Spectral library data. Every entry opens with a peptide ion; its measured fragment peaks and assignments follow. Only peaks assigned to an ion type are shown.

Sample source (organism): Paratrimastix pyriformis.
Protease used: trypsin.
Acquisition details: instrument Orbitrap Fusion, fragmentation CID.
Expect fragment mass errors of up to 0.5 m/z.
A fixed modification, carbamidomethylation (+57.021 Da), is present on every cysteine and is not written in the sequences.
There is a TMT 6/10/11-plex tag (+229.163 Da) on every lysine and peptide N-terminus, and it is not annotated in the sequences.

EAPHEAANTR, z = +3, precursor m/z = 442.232
x 175.12 | height 10 | ann y1
x 332.80 | height 97 | ann b4 2+
x 359.36 | height 22 | ann b1
x 397.35 | height 100 | ann b5 2+
x 432.85 | height 32 | ann b6 2+
x 436.61 | height 71 | ann parent-H2O 3+
x 461.23 | height 51 | ann y4
x 525.55 | height 10 | ann b8 2+
x 527.20 | height 34 | ann b3
x 532.27 | height 77 | ann y5
x 533.20 | height 22 | ann y5 isotope
x 661.22 | height 77 | ann y6
Confidence: very strong

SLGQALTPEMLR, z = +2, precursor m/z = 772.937
x 289.29 | height 7 | ann a1
x 317.30 | height 26 | ann b1
x 402.29 | height 16 | ann y3-NH3 or a2
x 419.34 | height 31 | ann y3
x 430.31 | height 20 | ann b2
x 487.38 | height 16 | ann b3
x 587.30 | height 10 | ann a4
x 615.38 | height 44 | ann b4
x 645.38 | height 52 | ann y5
x 658.54 | height 10 | ann a5
x 686.39 | height 49 | ann b5
x 746.40 | height 33 | ann y6
x 764.11 | height 73 | ann parent-H2O 2+
x 799.56 | height 49 | ann b6
x 859.48 | height 31 | ann y7
x 872.56 | height 7 | ann a7
x 882.58 | height 10 | ann b7-H2O
x 900.61 | height 100 | ann b7
x 930.69 | height 41 | ann y8
x 1058.69 | height 17 | ann y9
x 1115.71 | height 61 | ann y10
x 1126.70 | height 32 | ann b9
x 1228.80 | height 29 | ann y11
x 1229.97 | height 6 | ann y11 isotope
x 1257.81 | height 14 | ann b10
x 1370.85 | height 21 | ann b11
Confidence: very strong

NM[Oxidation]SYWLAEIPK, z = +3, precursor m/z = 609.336
x 376.27 | height 2 | ann y1
x 464.27 | height 2 | ann b5 2+
x 473.37 | height 78 | ann y2
x 474.32 | height 20 | ann y2 isotope
x 520.95 | height 14 | ann b6 2+
x 556.52 | height 22 | ann b7 2+
x 586.47 | height 3 | ann y3
x 621.08 | height 52 | ann b8 2+
x 677.63 | height 100 | ann b9 2+
x 741.28 | height 2 | ann b4
x 786.40 | height 1 | ann y5
x 927.39 | height 3 | ann b5
x 928.36 | height 1 | ann b5 isotope
x 1040.51 | height 3 | ann b6
x 1041.54 | height 2 | ann b6 isotope
x 1240.71 | height 3 | ann b8
x 1241.66 | height 2 | ann b8 isotope
Confidence: very strong

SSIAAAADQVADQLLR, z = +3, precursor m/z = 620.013
x 175.25 | height 5 | ann y1
x 288.29 | height 19 | ann y2
x 365.75 | height 22 | ann b6 2+
x 376.24 | height 6 | ann a2
x 401.32 | height 26 | ann y3
x 458.72 | height 4 | ann b8 2+
x 517.28 | height 6 | ann b3
x 522.63 | height 19 | ann b9 2+
x 529.42 | height 10 | ann y4 or y9 2+
x 563.31 | height 7 | ann b10-H2O 2+
x 572.29 | height 72 | ann b10 2+
x 598.77 | height 6 | ann b11-H2O 2+
x 607.87 | height 26 | ann b11 2+
x 644.46 | height 19 | ann y5
x 659.37 | height 12 | ann b5
x 715.44 | height 53 | ann y6
x 716.53 | height 5 | ann y6 isotope
x 729.42 | height 4 | ann b13 2+
x 730.34 | height 9 | ann b6
x 785.96 | height 100 | ann b14 2+
x 801.43 | height 14 | ann b7
x 814.46 | height 11 | ann y7
x 842.50 | height 56 | ann b15 2+
x 916.36 | height 5 | ann b8
Confidence: very strong

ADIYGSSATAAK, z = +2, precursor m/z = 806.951
x 301.29 | height 10 | ann b1
x 376.35 | height 23 | ann y1
x 416.24 | height 100 | ann b2
x 447.28 | height 23 | ann y2
x 518.37 | height 17 | ann y3
x 529.30 | height 44 | ann b3
x 619.47 | height 27 | ann y4
x 664.30 | height 6 | ann a4
x 690.49 | height 17 | ann y5
x 692.43 | height 46 | ann b4
x 749.33 | height 17 | ann b5
x 777.51 | height 25 | ann y6
x 797.92 | height 46 | ann parent-H2O 2+
x 836.37 | height 13 | ann b6
x 864.52 | height 16 | ann y7
x 905.50 | height 8 | ann b7-H2O
x 921.55 | height 59 | ann y8
x 923.53 | height 13 | ann b7
x 976.53 | height 8 | ann b8-H2O
x 994.57 | height 18 | ann b8
x 1084.61 | height 56 | ann y9
x 1095.58 | height 14 | ann b9
x 1148.57 | height 6 | ann b10-H2O
x 1166.77 | height 14 | ann b10
x 1197.86 | height 70 | ann y10
x 1237.80 | height 24 | ann b11
Confidence: very strong